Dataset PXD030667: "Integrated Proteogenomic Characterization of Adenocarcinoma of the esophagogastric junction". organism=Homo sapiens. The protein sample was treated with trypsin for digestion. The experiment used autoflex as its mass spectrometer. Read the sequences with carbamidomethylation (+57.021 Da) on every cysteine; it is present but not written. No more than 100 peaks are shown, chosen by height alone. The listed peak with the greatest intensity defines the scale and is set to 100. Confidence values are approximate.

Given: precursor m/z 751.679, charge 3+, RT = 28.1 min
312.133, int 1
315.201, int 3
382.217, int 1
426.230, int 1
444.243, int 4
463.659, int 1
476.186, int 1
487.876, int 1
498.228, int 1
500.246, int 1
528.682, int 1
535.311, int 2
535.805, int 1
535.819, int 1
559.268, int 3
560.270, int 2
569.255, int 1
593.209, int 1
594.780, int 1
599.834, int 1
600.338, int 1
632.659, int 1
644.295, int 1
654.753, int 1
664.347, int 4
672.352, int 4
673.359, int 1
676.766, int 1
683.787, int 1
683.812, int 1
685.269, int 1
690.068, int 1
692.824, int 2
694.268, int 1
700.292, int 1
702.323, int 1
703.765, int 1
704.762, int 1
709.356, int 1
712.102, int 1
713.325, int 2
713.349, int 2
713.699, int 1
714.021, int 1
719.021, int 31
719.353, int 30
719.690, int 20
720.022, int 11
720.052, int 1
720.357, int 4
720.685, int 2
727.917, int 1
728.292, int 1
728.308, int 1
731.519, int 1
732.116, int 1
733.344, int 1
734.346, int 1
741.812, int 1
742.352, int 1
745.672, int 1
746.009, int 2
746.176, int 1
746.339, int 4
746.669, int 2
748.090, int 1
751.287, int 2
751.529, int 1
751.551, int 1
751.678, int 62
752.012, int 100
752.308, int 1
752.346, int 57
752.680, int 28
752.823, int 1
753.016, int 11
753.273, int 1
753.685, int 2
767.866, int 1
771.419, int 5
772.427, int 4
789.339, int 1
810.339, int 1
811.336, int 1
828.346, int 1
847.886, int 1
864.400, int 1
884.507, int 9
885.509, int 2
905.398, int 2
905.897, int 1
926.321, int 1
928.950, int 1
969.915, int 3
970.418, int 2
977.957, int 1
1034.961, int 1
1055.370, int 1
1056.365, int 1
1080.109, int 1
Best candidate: KGNAEGSS(ph)DEEGKLVIDEPAK, fairly confident; or KGNAEGS(ph)SDEEGKLVIDEPAK, doubtful
The site of the modification is ambiguous.
Molecular formula: C90H150N25O40P
Monoisotopic mass: 2252.0210 Da
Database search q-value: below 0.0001
Protein match: Hepatoma-derived growth factor (HDGF, P51858)
Neutral mass: 2252.015 Da
Order not fixed by the main ion series: K1-E5, G6-S7, S8-D9, G12-K13, P19-K21
What each peak is under the best match:
752.012 prec+++ iso1
751.678 prec+++
752.346 prec+++ iso2
719.021 prec-H3PO4+++
719.353 prec-H3PO4+++ iso1
752.680 prec+++ iso3
719.690 prec-H3PO4+++ iso2
720.022 prec-H3PO4+++ iso3
884.507 y8
771.419 y7
746.339 prec-NH3+++ iso1
672.352 y6
444.243 y4
772.427 y7 iso1
664.347 y12++
315.201 y3
969.915 b18++
559.268 y5
885.509 y8 iso1
746.669 prec-NH3+++ iso2
535.311 y10++
713.325 b8-H3PO4
746.009 prec-NH3+++
905.398 b17++
970.418 b18++ iso1
713.349 y13-NH3++
692.824 b14-H3PO4++
560.270 y5 iso1
828.346 b9-H3PO4
673.359 y6 iso1
926.321 b9
426.230 y4-H2O
500.246 b5
599.834 y11++
1056.365 b10 iso1
741.812 b14++
742.352 b15-H3PO4++
1055.370 b10
644.295 b7
905.897 b17++ iso1
685.269 b13++
600.338 y11++ iso1
847.886 b16++
463.659 b9++
745.672 prec-H2O+++
676.766 b13-NH3++